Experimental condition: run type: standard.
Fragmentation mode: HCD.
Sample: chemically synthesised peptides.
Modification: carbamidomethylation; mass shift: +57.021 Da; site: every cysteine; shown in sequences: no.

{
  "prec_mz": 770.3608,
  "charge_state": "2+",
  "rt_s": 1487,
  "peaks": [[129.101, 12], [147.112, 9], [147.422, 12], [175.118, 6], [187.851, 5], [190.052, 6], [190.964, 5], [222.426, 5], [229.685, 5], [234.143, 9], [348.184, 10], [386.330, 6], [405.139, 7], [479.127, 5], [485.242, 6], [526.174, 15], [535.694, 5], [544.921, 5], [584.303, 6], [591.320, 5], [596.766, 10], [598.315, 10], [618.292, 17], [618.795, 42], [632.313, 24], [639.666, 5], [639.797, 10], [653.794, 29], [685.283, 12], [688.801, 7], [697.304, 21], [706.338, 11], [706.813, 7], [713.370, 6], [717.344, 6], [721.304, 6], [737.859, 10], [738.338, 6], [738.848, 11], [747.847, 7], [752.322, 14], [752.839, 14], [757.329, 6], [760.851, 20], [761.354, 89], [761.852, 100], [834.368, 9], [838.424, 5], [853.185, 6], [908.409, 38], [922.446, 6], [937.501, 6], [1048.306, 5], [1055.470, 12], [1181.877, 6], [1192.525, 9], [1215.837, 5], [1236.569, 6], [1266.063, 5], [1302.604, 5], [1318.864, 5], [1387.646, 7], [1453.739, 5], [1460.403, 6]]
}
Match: RSFLSDSDFHNSK
Estimated probability: 0.99
Calculated mass: 1538.7114 Da
Precursor mass error: -2.8 ppm
Cleavages seen: 7 of 12
Stretches of unproven order: R1-S5, S7-D8
Interpreted peaks:
y1-H2O	129.101
y1	147.112
y2	234.143
y3	348.184
y4	485.242
b5	591.320
b10^2+	596.766
y5	632.313
b11^2+	653.794
b12^2+	697.304
b6	706.338
precursor-H2O^2+	761.354
precursor-NH3^2+	761.852
y7	834.368
b8	908.409
b9	1055.470
b10	1192.525